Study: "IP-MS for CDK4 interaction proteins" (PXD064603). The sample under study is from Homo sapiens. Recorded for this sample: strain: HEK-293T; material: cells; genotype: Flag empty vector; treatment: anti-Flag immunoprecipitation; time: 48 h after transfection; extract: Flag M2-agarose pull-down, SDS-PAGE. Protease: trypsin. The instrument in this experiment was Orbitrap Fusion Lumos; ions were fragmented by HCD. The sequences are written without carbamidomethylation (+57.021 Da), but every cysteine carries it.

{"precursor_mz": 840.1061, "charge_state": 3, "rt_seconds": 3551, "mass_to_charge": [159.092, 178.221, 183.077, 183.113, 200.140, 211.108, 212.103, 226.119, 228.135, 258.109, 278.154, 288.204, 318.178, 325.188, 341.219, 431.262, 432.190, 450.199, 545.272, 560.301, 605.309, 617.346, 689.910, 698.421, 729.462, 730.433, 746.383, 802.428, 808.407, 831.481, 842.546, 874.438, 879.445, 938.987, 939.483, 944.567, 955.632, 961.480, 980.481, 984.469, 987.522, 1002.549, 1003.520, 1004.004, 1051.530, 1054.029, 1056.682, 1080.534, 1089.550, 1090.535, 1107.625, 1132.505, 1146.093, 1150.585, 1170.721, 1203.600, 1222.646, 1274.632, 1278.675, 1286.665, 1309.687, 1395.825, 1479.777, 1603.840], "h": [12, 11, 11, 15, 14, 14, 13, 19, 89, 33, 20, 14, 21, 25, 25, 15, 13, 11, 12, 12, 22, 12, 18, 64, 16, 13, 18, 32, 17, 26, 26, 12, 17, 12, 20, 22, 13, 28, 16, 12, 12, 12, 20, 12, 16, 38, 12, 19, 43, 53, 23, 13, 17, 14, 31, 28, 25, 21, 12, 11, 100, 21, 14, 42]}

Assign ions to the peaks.
159.092 imm. W, 200.140 a2, 211.108 b2-NH3, 228.135 b2, 318.178 y3, 341.219 b3, 431.262 y4, 560.301 y5, 746.383 y6, 802.428 y13^2+, 874.438 y7, 938.987 y15^2+, 939.483 y15^2+ isotope, 987.522 y8, 1003.520 y16^2+, 1054.029 y17^2+, 1080.534 y18-H2O^2+, 1089.550 y18^2+, 1146.093 y19^2+, 1150.585 y9, 1278.675 y10, 1603.840 y13

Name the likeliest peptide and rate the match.
LNLATECLPLDKYLQWEIGNK
Probability correct: 0.99
Next best: none

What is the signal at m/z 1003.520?
Identity of m/z 1003.520: y16^2+ - the last 16 residues (ECLPLDKYLQWEIGNK), charge 2+.

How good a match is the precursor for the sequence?
Calculated m/z 840.1052 implies an error of +1.1 ppm.